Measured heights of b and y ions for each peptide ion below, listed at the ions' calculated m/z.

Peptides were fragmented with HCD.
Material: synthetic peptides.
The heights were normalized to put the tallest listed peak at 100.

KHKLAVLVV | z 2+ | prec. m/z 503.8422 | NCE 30
{118.086, 9} "y1"
{217.155, 30} "y2"
{266.161, 7} "b2"
{330.239, 2} "y3"
{339.227, 9} "b6++"
{394.256, 2} "b3"
{395.769, 71} "b7++"
{439.795, 5} "y8++"
{445.303, 100} "b8++"
{507.340, 2} "b4"
{578.377, 5} "b5"
{677.446, 21} "b6"
{741.523, 3} "y7"
{790.530, 38} "b7"
{878.582, 6} "y8"
{889.598, 9} "b8"

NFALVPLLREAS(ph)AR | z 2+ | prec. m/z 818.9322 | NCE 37
{175.119, 34} "y1"
{246.156, 15} "y2"
{262.119, 62} "b2"
{333.156, 100} "b3"
{446.240, 26} "b4"
{545.308, 3} "b5"
{755.445, 5} "b7"
{1092.556, 7} "y9"
{1153.673, 4} "b10"

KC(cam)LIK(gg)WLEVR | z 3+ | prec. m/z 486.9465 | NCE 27
{175.119, 7} "y1"
{258.661, 3} "y4++"
{274.187, 29} "y2"
{289.133, 5} "b2"
{351.700, 6} "y5++"
{379.223, 11} "b5++"
{402.217, 12} "b3"
{403.230, 68} "y3"
{472.263, 13} "b6++"
{472.769, 39} "y6++"
{515.301, 46} "b4"
{516.314, 100} "y4"
{528.805, 8} "b7++"
{529.311, 9} "y7++"
{585.853, 2} "y8++"
{593.326, 2} "b8++"
{665.869, 3} "y9++"
{702.393, 93} "y5"
{757.439, 16} "b5"
{943.518, 5} "b6"
{944.531, 7} "y6"
{1057.615, 1} "y7"

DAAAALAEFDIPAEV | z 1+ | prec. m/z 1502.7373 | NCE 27
{247.129, 2} "y2"
{258.108, 6} "b3"
{329.146, 14} "b4"
{400.183, 66} "b5"
{415.219, 40} "y4"
{513.267, 100} "b6"
{528.303, 10} "y5"
{584.304, 91} "b7"
{713.346, 92} "b8"
{790.398, 2} "y7"
{860.415, 46} "b9"
{975.442, 70} "b10"
{1088.526, 19} "b11"

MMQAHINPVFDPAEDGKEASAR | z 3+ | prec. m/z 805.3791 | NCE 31
{175.119, 10} "y1"
{263.088, 4} "b2"
{333.188, 5} "y3"
{359.696, 9} "y7++"
{391.147, 8} "b3"
{404.225, 12} "y4"
{413.689, 23} "b7++"
{417.209, 5} "y8++"
{462.215, 18} "b8++"
{481.731, 7} "y9++"
{511.749, 2} "b9++"
{517.249, 11} "y10++"
{533.268, 16} "y5"
{565.775, 100} "y11++"
{599.243, 26} "b5"
{623.289, 9} "y12++"
{661.363, 7} "y6"
{696.823, 8} "y13++"
{712.327, 30} "b6"
{718.384, 31} "y7"
{794.884, 19} "y15++"
{826.370, 53} "b7"
{833.411, 26} "y8"
{851.905, 9} "y16++"
{908.447, 5} "y17++"
{923.423, 3} "b8"
{941.435, 3} "b17++"
{962.454, 25} "y9"
{976.977, 7} "y18++"
{1012.495, 3} "y19++"
{1022.491, 18} "b9"
{1033.491, 18} "y10"
{1041.475, 2} "b19++"
{1076.525, 2} "y20++"
{1130.544, 56} "y11"
{1169.559, 5} "b10"
{1245.571, 19} "y12"
{1284.586, 25} "b11"
{1392.639, 17} "y13"
{1588.760, 3} "y15"

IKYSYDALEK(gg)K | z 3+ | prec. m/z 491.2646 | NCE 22
{147.113, 5} "y1"
{195.129, 2} "y2++"
{242.186, 15} "b2"
{259.650, 4} "y3++"
{316.192, 26} "y4++"
{328.176, 2} "b5++"
{351.711, 18} "y5++"
{385.690, 26} "b6++"
{389.251, 25} "y2"
{405.250, 2} "b3"
{409.224, 6} "y6++"
{421.208, 22} "b7++"
{477.750, 11} "b8++"
{490.756, 5} "y7++"
{518.293, 100} "y3"
{534.272, 4} "y8++"
{542.271, 5} "b9++"
{615.804, 42} "y9++"
{631.377, 48} "y4"
{655.345, 5} "b5"
{663.340, 4} "b10++"
{679.851, 47} "y10++"
{702.414, 18} "y5"
{770.372, 22} "b6"
{817.441, 8} "y6"
{841.409, 49} "b7"
{954.493, 5} "b8"
{980.505, 2} "y7"
{1067.537, 1} "y8"
{1083.536, 1} "b9"

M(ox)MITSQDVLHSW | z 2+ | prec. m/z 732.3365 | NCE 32
{205.097, 12} "y1"
{279.083, 100} "b2"
{292.129, 10} "y2"
{392.167, 18} "b3"
{429.188, 46} "y3"
{493.215, 8} "b4"
{542.272, 17} "y4"
{641.341, 7} "y5"
{756.367, 9} "y6"
{884.426, 6} "y7"
{971.458, 28} "y8"
{1072.506, 37} "y9"
{1185.590, 24} "y10"

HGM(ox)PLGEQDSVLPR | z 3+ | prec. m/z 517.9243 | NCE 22
{175.119, 4} "y1"
{242.666, 2} "y4++"
{272.172, 47} "y2"
{276.634, 32} "b5++"
{286.182, 4} "y5++"
{305.144, 21} "b6++"
{342.123, 32} "b3"
{343.695, 3} "y6++"
{369.666, 35} "b7++"
{385.256, 79} "y3"
{407.725, 27} "y7++"
{433.695, 13} "b8++"
{439.176, 10} "b4"
{484.324, 46} "y4"
{491.208, 20} "b9++"
{534.724, 22} "b10++"
{552.260, 98} "b5"
{571.356, 66} "y5"
{584.259, 3} "b11++"
{605.825, 3} "y11++"
{609.281, 48} "b6"
{686.383, 100} "y6"
{738.324, 62} "b7"
{814.442, 33} "y7"
{866.383, 11} "b8"
{943.484, 2} "y8"
{981.409, 12} "b9"
{1000.506, 28} "y9"
{1068.442, 10} "b10"
{1167.510, 4} "b11"

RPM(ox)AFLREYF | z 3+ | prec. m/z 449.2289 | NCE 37
{166.086, 100} "y1"
{201.102, 58} "b3++"
{254.161, 79} "b2"
{329.150, 6} "y2"
{401.197, 53} "b3"
{444.747, 53} "b7++"
{472.234, 76} "b4"
{509.269, 45} "b8++"
{590.800, 7} "b9++"
{614.293, 48} "y4"
{619.302, 21} "b5"
{727.377, 96} "y5"
{732.386, 6} "b6"
{874.446, 26} "y6"
{945.483, 12} "y7"

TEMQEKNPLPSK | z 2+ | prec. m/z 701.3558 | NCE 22
{147.113, 5} "y1"
{231.098, 14} "b2"
{234.145, 3} "y2"
{331.198, 100} "y3"
{362.138, 5} "b3"
{479.719, 3} "b8++"
{490.197, 6} "b4"
{520.790, 5} "y9++"
{541.334, 17} "y5"
{584.787, 2} "b10++"
{586.311, 64} "y10++"
{619.239, 11} "b5"
{628.303, 2} "b11++"
{650.832, 5} "y11++"
{655.377, 14} "y6"
{747.334, 9} "b6"
{783.472, 13} "y7"
{861.377, 15} "b7"
{912.515, 11} "y8"
{958.430, 3} "b8"
{1040.573, 8} "y9"
{1071.514, 64} "b9"
{1171.614, 8} "y10"

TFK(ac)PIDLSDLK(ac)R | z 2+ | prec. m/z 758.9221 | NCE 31
{175.119, 2} "y1"
{249.123, 4} "b2"
{419.229, 20} "b3"
{458.309, 5} "y3"
{549.811, 7} "y9++"
{573.336, 2} "y4"
{634.864, 23} "y10++"
{660.367, 6} "y5"
{773.452, 10} "y6"
{888.479, 12} "y7"
{1001.563, 6} "y8"
{1098.615, 100} "y9"
{1268.721, 5} "y10"